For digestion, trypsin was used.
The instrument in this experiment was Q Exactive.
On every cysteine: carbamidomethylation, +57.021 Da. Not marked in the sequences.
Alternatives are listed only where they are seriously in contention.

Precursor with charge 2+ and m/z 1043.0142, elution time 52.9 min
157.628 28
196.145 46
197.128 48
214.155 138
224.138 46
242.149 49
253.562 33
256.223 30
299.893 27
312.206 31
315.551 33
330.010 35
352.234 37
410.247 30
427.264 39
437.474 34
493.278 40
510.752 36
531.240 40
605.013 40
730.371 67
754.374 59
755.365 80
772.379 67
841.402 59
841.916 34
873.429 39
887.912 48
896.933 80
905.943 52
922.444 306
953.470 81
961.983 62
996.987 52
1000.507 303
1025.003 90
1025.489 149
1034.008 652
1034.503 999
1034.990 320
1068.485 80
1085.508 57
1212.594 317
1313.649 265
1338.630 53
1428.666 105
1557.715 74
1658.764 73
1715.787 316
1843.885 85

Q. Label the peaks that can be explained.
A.
730.37  y7
1000.51  y9
1212.59  y11
1313.65  y12
1428.67  y13
1557.72  y14
1658.76  y15
1715.79  y16
1843.89  y17
922.44  y17++
242.15  b2
427.26  b4
772.38  b7
873.43  b8
1085.51  b10
841.40  b15++
961.98  b17++
224.14  b2-H2O
352.23  b3-H2O
410.25  b4-NH3
754.37  b7-H2O
755.37  b7-NH3
953.47  b9-NH3
1068.49  b10-NH3
1338.63  b12-NH3
896.93  b16-NH3++
996.99  b18-NH3++
214.16  a2
1034.01  prec-H2O++
1034.50  prec-NH3++

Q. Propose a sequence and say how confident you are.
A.
1. QIKGTEDTPDNRPQTQISG 99%

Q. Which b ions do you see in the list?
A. b2, b4, b7, b8, b10, b15 and b17.

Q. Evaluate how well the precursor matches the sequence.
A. The m/z calculates to 1043.0140, so the error is +0.2 ppm.

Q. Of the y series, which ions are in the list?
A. y7, y9, y11, y12, y13, y14, y15, y16 and y17.